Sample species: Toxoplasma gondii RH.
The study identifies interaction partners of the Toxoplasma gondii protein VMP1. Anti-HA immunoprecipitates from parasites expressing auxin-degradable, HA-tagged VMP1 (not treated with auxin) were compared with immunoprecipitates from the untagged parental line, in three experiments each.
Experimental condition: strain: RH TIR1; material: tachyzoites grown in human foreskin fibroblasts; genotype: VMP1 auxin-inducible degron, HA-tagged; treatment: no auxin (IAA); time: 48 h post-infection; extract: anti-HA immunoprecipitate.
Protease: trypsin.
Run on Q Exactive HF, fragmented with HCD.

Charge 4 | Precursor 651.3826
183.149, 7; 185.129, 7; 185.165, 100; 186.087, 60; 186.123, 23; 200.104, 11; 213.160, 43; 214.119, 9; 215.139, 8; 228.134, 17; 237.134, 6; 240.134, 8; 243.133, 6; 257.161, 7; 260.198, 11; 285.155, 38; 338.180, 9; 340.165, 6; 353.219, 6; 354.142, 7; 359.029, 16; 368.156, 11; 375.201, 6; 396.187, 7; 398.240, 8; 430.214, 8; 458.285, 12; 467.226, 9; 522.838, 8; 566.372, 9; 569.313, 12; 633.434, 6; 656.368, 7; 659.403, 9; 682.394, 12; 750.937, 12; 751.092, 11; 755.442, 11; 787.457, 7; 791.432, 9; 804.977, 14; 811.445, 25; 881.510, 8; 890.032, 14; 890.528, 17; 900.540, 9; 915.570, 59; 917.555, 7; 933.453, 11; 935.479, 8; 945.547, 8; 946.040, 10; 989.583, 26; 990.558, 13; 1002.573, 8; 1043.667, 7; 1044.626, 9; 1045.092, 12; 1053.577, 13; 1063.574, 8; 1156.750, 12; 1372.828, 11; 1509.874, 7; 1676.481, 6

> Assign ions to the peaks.
y2 = 260.20 | y5 = 633.43 | y8 = 915.57 | y8^2 = 458.29 | y9 = 1043.67 | y10 = 1156.75 | y12 = 1372.83 | y13 = 1509.87 | y13^2 = 755.44 | y14^2 = 804.98 | y16^2 = 890.03 | y18^2 = 989.58 | b2 = 213.16 | b4 = 398.24 | y16-NH3^2 = 881.51 | y17-NH3^2 = 945.55 | y19-NH3^2 = 1045.09 | a2 = 185.17 | int. AN = 186.09 | int. NV-CO = 186.12 | int. QA = 200.10 | int. NV = 214.12 | int. VQ = 228.13 | int. VH = 237.13 | int. VAN = 285.16 | int. VHT = 338.18 | int. HTD = 354.14 | int. NFL = 375.20 | int. HTDI = 467.23 | y16^2+i = 890.53 | y17-NH3^2+i = 946.04

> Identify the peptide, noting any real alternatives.
LVANVQAQGIVHTDIKPANFLLLK - 99%

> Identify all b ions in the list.
b2 and b4.

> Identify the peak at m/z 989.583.
Identity of m/z 989.583: y18^2 - the last 18 residues (AQGIVHTDIKPANFLLLK), charge 2+.

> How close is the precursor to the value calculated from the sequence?
The m/z calculates to 651.3824, so the error is +0.3 ppm.

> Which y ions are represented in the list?
y2, y5, y8, y9, y10, y12, y13, y14, y16 and y18.